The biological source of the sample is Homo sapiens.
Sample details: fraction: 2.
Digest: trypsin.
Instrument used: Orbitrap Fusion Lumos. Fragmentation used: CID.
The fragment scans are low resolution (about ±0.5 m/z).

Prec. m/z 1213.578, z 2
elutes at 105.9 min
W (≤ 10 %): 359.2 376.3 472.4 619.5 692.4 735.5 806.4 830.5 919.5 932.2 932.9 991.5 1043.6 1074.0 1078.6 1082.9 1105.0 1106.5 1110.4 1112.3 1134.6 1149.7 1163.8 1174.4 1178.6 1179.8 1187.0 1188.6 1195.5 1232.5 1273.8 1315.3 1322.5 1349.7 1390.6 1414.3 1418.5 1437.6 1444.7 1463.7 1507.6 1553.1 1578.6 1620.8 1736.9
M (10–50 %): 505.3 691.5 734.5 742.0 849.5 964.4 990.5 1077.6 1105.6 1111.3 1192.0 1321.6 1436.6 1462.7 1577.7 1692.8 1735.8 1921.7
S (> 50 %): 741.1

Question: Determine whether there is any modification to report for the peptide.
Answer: Yes, this peptide carries a TMT 6/10/11-plex tag on the N-terminus and a TMT 6/10/11-plex tag on K17.

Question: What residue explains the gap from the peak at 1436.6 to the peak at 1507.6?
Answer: Observed 71.0, residue mass 71.0, matched to alanine (A).

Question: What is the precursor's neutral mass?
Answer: Evaluating 2 × (m/z − 1.00728) gives 2425.141 Da.

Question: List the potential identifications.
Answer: (+229.16)-EIFDDDLEDDALDADEK(+229.16)
Match probability: 99%

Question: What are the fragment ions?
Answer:
| m/z | ion |
|---|---|
| 376.3 | y1 |
| 472.4 | b2 |
| 505.3 | y2 |
| 619.5 | b3 |
| 691.5 | y4 |
| 692.4 | y4 M+1 |
| 734.5 | b4 |
| 735.5 | b4 M+1 |
| 806.4 | y5 |
| 849.5 | b5 |
| 919.5 | y6 |
| 964.4 | b6 |
| 990.5 | y7 |
| 991.5 | y7 M+1 |
| 1077.6 | b7 |
| 1078.6 | b7 M+1 |
| 1105.6 | y8 |
| 1106.5 | y8 M+1 |
| 1178.6 | a8 |
| 1188.6 | b8-H2O |
| 1321.6 | b9 |
| 1322.5 | b9 M+1 |
| 1349.7 | y10 |
| 1436.6 | b10 |
| 1437.6 | b10 M+1 |
| 1444.7 | y11-H2O |
| 1462.7 | y11 |
| 1463.7 | y11 M+1 |
| 1507.6 | b11 |
| 1577.7 | y12 |
| 1578.6 | y12 M+1 |
| 1620.8 | b12 |
| 1692.8 | y13 |
| 1735.8 | b13 |
| 1736.9 | b13 M+1 |
| 1921.7 | b15 |